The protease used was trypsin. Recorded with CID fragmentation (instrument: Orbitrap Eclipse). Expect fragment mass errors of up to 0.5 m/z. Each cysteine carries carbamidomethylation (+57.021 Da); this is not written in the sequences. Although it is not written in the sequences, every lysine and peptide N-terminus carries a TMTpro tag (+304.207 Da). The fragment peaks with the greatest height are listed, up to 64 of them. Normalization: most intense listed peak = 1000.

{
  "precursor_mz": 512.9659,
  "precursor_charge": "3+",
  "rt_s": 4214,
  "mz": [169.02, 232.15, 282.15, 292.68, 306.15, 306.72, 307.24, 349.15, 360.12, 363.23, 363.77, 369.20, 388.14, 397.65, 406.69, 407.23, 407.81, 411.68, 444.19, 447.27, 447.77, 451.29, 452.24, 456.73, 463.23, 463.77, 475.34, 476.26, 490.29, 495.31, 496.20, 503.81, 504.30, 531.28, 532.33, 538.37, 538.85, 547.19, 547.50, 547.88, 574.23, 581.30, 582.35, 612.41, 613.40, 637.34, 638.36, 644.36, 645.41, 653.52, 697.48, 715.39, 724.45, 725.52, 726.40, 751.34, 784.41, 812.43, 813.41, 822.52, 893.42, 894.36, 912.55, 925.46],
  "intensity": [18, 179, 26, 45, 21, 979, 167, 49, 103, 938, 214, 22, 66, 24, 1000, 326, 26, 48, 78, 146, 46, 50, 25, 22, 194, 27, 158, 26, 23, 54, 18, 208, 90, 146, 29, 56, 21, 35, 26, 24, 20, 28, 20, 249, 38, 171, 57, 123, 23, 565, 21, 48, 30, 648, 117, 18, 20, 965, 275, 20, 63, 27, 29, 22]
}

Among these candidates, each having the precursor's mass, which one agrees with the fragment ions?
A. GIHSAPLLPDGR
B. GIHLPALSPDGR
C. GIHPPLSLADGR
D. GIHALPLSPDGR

GIHLPALSPDGR, choice B. Compare the matched b and y ions: 9 for A, 21 for B, 9 for C and 14 for D.

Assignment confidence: 99%
Peak assignments:
- y8^2, 406.69
- b3^2, 306.72
- y8, 812.43
- b4^2, 363.23
- b4, 725.52
- b10^2, 653.52
- y8 13C, 813.41
- b3, 612.41
- b7^2, 503.81
- y9^2, 463.23
- y2, 232.15
- b2, 475.34
- y5, 531.28
- b6^2 or a2, 447.27
- y6, 644.36
- b4 13C, 726.40
- y4, 444.19
- y7, 715.39
- b3 13C, 613.40
- y5 13C, 532.33
- b2 13C, 476.26
- b8^2, 547.50
- y6 13C, 645.41
- y9, 925.46
- b5, 822.52